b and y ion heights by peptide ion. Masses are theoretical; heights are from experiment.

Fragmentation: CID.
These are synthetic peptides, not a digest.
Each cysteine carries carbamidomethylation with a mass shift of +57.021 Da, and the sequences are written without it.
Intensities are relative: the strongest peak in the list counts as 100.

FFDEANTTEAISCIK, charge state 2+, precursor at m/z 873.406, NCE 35
260.197 1 y2
295.144 4 b2
410.171 7 b3
420.228 8 y3
461.239 1 y8²⁺
507.260 57 y4
511.763 4 y9²⁺
539.214 8 b4
604.303 2 y11²⁺
610.251 11 b5
620.344 15 y5
668.824 3 y12²⁺
691.381 24 y6
724.294 10 b6
726.338 9 y13²⁺
799.872 20 y14²⁺
820.423 20 y7
825.341 100 b7
921.471 32 y8
926.389 4 b8
1022.519 21 y9
1055.432 9 b9
1126.469 9 b10
1136.562 32 y10
1207.599 18 y11
1239.553 19 b11
1326.585 4 b12
1336.641 5 y12
1451.668 12 y13
1486.615 5 b13
1598.737 1 y14
1599.700 28 b14

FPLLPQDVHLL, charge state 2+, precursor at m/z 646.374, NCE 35
245.128 5 b2
245.186 5 y2
358.213 16 b3
382.245 4 y3
471.297 32 b4
481.313 15 y4
524.285 39 b9²⁺
524.313 39 y9²⁺
568.349 11 b5
572.840 18 y10²⁺
580.827 40 b10²⁺
596.340 4 y5
696.408 1 b6
724.399 1 y6
811.435 23 b7
821.452 100 y7
910.503 3 b8
934.536 14 y8
1047.562 16 b9
1047.620 16 y9
1160.646 1 b10

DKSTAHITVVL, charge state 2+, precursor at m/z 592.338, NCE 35
231.170 8 y2
244.129 1 b2
252.127 1 b5²⁺
320.656 1 b6²⁺
330.239 1 y3
331.161 1 b3
341.218 1 y6²⁺
377.198 1 b7²⁺
427.261 2 y8²⁺
427.722 2 b8²⁺
431.286 2 y4
432.209 1 b4
470.777 1 y9²⁺
477.256 24 b9²⁺
503.246 5 b5
526.790 100 b10²⁺
534.824 8 y10²⁺
544.370 2 y5
640.305 4 b6
681.429 3 y6
752.466 1 y7
753.389 9 b7
853.514 1 y8
854.437 5 b8
940.546 4 y9
953.505 16 b9
1052.573 3 b10
1068.641 1 y10

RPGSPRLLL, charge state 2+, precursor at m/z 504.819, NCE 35
245.186 21 y2
248.137 1 b5²⁺
254.161 12 b2
306.216 2 y5²⁺
311.183 4 b3
326.188 32 b6²⁺
358.270 11 y3
378.242 1 y7²⁺
382.730 22 b7²⁺
398.215 8 b4
426.769 34 y8²⁺
439.272 100 b8²⁺
514.371 1 y4
611.424 7 y5
651.369 35 b6
698.456 2 y6
755.477 18 y7
764.453 36 b7
852.530 64 y8
877.537 12 b8

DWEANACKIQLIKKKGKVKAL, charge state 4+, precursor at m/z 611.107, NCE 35
186.804 1 y5³⁺
203.139 1 y2
205.811 1 y6³⁺
248.509 1 y7³⁺
291.208 1 y8³⁺
302.114 12 b2
308.213 1 y6²⁺
331.234 1 y3
333.906 1 y9³⁺
372.261 1 y7²⁺
409.295 1 y11³⁺
430.302 1 y4
431.156 4 b3
436.308 2 y8²⁺
451.982 1 y12³⁺
488.203 1 b8²⁺
489.676 1 y13³⁺
500.355 2 y9²⁺
502.193 2 b4
532.375 2 y14³⁺
556.898 4 y10²⁺
558.397 2 y5
566.971 4 b14³⁺
585.718 4 y15³⁺
615.419 2 y6
616.236 1 b5
628.677 1 b16³⁺
647.412 28 y17³⁺
665.316 11 b11²⁺
671.375 100 b17³⁺
677.469 6 y12²⁺
687.273 2 b6
704.398 1 b18³⁺
721.858 1 b12²⁺
734.011 4 y13²⁺
743.514 4 y7
747.096 3 b19³⁺
770.775 4 b20³⁺
798.058 2 y14²⁺
847.304 1 b7
849.953 2 b14²⁺
871.609 1 y8
878.074 2 y15²⁺
913.592 1 y16²⁺
914.001 1 b15²⁺
942.512 1 b16²⁺
970.614 1 y17²⁺
975.399 1 b8
999.704 1 y9
1006.132 1 y18²⁺
1006.559 1 b17²⁺
1070.654 1 y19²⁺
1088.483 1 b9
1112.788 1 y10
1216.542 1 b10
1442.710 1 b12

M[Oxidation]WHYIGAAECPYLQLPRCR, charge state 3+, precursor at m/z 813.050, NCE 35
236.094 1 b3²⁺
246.129 1 y3²⁺
334.122 3 b2
335.150 1 y2
351.197 1 y5²⁺
374.168 1 b5²⁺
415.227 2 y6²⁺
438.197 1 b7²⁺
471.181 7 b3
491.251 2 y3
538.237 2 b9²⁺
553.300 4 y8²⁺
588.303 4 y4
601.827 7 y9²⁺
618.252 4 b10²⁺
634.244 11 b4
666.779 5 b11²⁺
681.842 20 y10²⁺
701.388 3 y5
746.363 10 y11²⁺
747.328 19 b5
748.310 18 b12²⁺
781.882 29 y12²⁺
804.350 36 b6
804.852 36 b13²⁺
817.401 3 y13²⁺
829.446 4 y6
845.911 88 y14²⁺
868.882 1 b14²⁺
875.387 2 b7
902.453 94 y15²⁺
925.424 4 b15²⁺
942.530 4 y7
946.424 6 b8
973.950 5 b16²⁺
983.985 100 y16²⁺
1052.514 51 y17²⁺
1075.467 6 b9
1105.594 4 y8
1132.016 3 b18²⁺
1145.554 5 y18²⁺
1202.646 1 y9
1235.497 1 b10
1332.550 1 b11

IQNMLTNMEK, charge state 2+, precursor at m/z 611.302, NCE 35
242.150 23 b2
276.155 3 y2
356.193 8 b3
368.189 1 y6²⁺
407.196 4 y3
487.233 8 b4
490.731 2 y8²⁺
521.239 9 y4
554.760 18 y9²⁺
600.317 9 b5
622.286 21 y5
701.365 2 b6
735.371 26 y6
815.408 2 b7
866.411 15 y7
946.448 3 b8
980.454 100 y8
1075.491 6 b9
1108.513 2 y9

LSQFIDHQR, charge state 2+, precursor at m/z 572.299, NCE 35
175.119 5 y1
201.123 4 b2
278.135 1 y4²⁺
303.178 20 y2
329.182 8 b3
334.677 1 y5²⁺
408.212 7 y6²⁺
421.214 1 b7²⁺
440.236 45 y3
472.241 35 y7²⁺
476.250 24 b4
485.243 4 b8²⁺
515.757 75 y8²⁺
555.263 100 y4
589.334 9 b5
668.347 54 y5
704.361 6 b6
815.416 59 y6
841.420 17 b7
943.474 11 y7
969.479 10 b8
1030.506 6 y8

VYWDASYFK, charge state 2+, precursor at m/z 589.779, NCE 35
263.139 20 b2
294.181 2 y2
308.160 1 y5²⁺
365.674 1 y6²⁺
449.218 5 b3
457.245 3 y3
458.714 6 y7²⁺
540.245 6 y8²⁺
544.277 6 y4
564.245 3 b4
615.314 6 y5
635.282 2 b5
722.314 1 b6
730.341 16 y6
885.378 1 b7
916.420 100 y7
1032.446 2 b8
1079.483 5 y8

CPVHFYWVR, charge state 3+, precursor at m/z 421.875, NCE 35
137.597 1 y2²⁺
175.119 6 y1
230.637 3 y3²⁺
247.613 8 b4²⁺
258.091 2 b2
274.187 19 y2
312.169 23 y4²⁺
321.147 12 b5²⁺
357.159 7 b3
385.703 28 y5²⁺
454.232 20 y6²⁺
460.267 100 y3
494.218 38 b4
503.767 25 y7²⁺
545.252 1 b8²⁺
552.293 63 y8²⁺
623.330 58 y4
641.286 10 b5
770.398 16 y5
804.350 2 b6
907.457 1 y6
990.429 1 b7
1006.526 1 y7

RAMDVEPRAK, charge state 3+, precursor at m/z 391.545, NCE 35
147.113 2 y1
180.097 1 b3²⁺
187.629 1 y3²⁺
218.150 1 y2
228.146 2 b2
236.156 45 y4²⁺
237.610 1 b4²⁺
287.144 1 b5²⁺
300.677 3 y5²⁺
350.211 67 y6²⁺
351.666 2 b6²⁺
359.186 4 b3
374.251 3 y3
400.192 1 b7²⁺
407.725 1 y7²⁺
471.304 100 y4
473.245 5 y8²⁺
474.213 83 b4
478.243 3 b8²⁺
508.763 1 y9²⁺
513.761 7 b9²⁺
573.281 45 b5
600.346 9 y5
699.415 1 y6
702.324 16 b6
799.377 1 b7
814.442 1 y7
945.482 1 y8

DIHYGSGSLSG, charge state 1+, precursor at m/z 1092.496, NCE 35
366.177 20 b3
507.241 1 y6
529.241 40 b4
564.262 5 y7
586.262 17 b5
673.294 18 b6
727.326 46 y8
730.315 22 b7
817.348 44 b8
864.385 92 y9
930.432 76 b9
977.469 54 y10
1017.464 100 b10

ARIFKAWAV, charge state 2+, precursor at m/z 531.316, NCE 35
189.123 7 y2
228.146 14 b2
308.700 1 b5²⁺
341.230 12 b3
344.219 7 b6²⁺
361.205 1 y6²⁺
375.203 10 y3
437.258 90 b7²⁺
446.240 5 y4
472.777 100 b8²⁺
488.298 62 b4
495.798 4 y8²⁺
574.335 5 y5
616.393 76 b5
687.430 88 b6
721.403 4 y6
834.487 8 y7
873.509 22 b7
944.547 4 b8